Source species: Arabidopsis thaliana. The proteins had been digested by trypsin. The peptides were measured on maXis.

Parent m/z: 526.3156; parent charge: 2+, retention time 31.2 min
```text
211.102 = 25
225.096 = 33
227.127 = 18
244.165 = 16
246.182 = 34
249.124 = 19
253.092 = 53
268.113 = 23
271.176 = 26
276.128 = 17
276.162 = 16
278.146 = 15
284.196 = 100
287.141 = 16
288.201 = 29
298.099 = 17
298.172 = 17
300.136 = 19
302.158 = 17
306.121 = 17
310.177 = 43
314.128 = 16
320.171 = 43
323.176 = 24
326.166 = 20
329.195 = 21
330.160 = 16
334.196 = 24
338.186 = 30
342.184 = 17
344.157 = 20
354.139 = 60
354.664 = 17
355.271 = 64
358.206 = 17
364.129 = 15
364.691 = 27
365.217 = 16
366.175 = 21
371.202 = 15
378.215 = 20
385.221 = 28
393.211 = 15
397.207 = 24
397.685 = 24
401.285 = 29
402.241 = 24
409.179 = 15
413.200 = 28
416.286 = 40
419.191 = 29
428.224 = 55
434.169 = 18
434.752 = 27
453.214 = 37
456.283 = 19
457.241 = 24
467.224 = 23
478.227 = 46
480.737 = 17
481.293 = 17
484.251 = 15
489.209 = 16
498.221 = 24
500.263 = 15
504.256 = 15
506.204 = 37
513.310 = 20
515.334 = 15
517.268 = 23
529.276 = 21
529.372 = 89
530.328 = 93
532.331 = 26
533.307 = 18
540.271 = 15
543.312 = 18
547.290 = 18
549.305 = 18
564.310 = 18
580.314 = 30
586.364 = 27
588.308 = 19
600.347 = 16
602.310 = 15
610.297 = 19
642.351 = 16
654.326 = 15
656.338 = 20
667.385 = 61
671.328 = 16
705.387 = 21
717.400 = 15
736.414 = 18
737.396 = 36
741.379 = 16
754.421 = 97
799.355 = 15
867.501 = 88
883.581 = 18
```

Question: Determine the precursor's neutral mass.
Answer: Subtract 1.00728 from the m/z and multiply the result by 2: 1050.617 Da.

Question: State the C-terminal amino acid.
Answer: Arginine, i.e. R.

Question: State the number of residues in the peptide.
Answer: Length: 9 residues.

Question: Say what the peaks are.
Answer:
y2+ +LR	288.201
y3+ +L	401.285
y4+ +E	530.328
y5+ +H	667.385
y5++	334.196
y6+ +S	754.421
y7+ +L	867.501
y2-NH3+	271.176
y6-H2O+	736.414
y6-NH3+	737.396

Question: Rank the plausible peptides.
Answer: ALLSHELLR [high, 99%]

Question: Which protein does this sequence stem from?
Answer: (thale cress) hypothetical protein (AT9943_LOCUS13182, A0A7G2EV83), residues 264 to 272 (other genes whose proteins hold it: 3).